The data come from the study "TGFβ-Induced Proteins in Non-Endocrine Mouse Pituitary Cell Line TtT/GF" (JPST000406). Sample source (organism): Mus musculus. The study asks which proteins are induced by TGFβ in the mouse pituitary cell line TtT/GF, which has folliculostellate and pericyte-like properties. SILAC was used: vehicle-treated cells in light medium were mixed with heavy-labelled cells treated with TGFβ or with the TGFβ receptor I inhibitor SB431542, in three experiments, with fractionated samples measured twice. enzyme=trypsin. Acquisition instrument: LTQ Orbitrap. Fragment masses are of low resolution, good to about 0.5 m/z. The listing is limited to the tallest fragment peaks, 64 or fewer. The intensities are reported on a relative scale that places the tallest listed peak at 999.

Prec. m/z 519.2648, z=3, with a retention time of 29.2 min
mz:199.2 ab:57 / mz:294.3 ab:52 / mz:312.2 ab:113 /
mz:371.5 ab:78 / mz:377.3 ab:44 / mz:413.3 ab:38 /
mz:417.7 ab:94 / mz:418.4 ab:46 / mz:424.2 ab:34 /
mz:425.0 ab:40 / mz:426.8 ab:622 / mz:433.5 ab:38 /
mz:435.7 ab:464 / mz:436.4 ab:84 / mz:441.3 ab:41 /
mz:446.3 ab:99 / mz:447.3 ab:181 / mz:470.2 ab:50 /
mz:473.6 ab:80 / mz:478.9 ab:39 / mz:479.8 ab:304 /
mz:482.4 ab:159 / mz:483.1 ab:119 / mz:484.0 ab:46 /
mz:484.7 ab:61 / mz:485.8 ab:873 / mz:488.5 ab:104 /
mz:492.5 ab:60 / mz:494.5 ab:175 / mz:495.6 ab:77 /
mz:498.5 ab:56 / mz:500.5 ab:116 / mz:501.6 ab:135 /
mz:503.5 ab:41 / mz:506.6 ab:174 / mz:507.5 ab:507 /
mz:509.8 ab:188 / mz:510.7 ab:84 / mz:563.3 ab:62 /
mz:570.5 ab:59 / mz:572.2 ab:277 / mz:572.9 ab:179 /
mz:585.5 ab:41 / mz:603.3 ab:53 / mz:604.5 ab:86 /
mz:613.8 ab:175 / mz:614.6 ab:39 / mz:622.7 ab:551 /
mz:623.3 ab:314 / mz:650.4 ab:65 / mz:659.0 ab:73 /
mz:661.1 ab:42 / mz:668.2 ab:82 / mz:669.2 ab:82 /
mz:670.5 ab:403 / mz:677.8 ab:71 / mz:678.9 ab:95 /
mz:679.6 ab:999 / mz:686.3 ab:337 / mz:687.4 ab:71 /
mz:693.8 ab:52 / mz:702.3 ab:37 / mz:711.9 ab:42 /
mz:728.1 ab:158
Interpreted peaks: 199.2 [b2+]; 312.2 [b3+]; 377.3 [y3+]; 413.3 [b4+]; 435.7 [y7++]; 482.4 [b5-H2O+]; 485.8 [y13+++]; 572.2 [y10++]; 604.5 [y5+]; 622.7 [y11++]; 659.0 [b12++]; 679.6 [y12++]; 686.3 [b7+]; 687.4 [b7+ isotope]; 702.3 [b13++]; 728.1 [y13++]
First choice: TPLTSADEHNIHSK[Label:13C(6)]
Probability correct: 0.99
Formula: C59[13C]6H104N20O24; Calculated monoisotopic mass: 1554.7734 Da; Mass error: -0.5 ppm; Explained intensity: 43%; Backbone bonds with an ion: 9 of 13; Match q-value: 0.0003; Order not fixed by the main ion series: S5-D7, E8-H9, N10-I11